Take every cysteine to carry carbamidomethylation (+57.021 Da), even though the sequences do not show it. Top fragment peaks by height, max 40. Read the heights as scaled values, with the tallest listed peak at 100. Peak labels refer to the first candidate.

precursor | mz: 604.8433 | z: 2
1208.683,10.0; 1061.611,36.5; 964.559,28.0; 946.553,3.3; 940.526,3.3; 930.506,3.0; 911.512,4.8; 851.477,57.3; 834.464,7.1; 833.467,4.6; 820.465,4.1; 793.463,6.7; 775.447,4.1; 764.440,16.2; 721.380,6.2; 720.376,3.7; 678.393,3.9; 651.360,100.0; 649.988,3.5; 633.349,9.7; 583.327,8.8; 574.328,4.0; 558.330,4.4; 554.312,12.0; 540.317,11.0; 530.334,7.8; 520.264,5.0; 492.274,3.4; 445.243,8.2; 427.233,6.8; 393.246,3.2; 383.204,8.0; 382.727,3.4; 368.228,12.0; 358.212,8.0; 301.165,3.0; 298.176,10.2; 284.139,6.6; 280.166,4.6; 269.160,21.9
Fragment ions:
y(2)	269.160
PLS-H2O internal	280.166
PW internal	284.139
PLS internal	298.176
b(3)	358.212
y(3)	368.228
y(6)++	382.727
PWV internal	383.204
b(4)-H2O	427.233
b(4)	445.243
PWVH internal	520.264
a(5)	530.334
b(5)-H2O	540.317
y(4)	554.312
b(5)	558.330
y(5)	651.360
y(6)	764.440
y(7)-H2O	833.467
y(7)	851.477
b(8)	940.526
y(8)-H2O	946.553
y(8)	964.559
y(9)	1061.611
precursor	1208.683
Rank 1: FPLSLPWVHL (firm, 99%)
Mods: none
Molecular formula: C62H89N13O12
Monoisotopic mass: 1207.6754 Da
Error: -2.7 ppm
Matched intensity: 83%
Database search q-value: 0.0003

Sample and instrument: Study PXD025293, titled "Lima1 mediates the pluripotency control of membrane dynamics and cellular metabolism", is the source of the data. Source species: Mus musculus. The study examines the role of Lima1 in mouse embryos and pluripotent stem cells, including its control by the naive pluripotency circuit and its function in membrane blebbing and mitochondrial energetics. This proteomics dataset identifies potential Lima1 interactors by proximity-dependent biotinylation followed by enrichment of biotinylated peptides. Experimental condition: treatment: proximity-dependent biotinylation of Lima1 interactors; extract: anti-biotin antibody enrichment of biotinylated peptides. Enzyme: trypsin. Run on timsTOF Pro. Where isotope peaks gave a fragment's charge, it was converted to its singly charged m/z.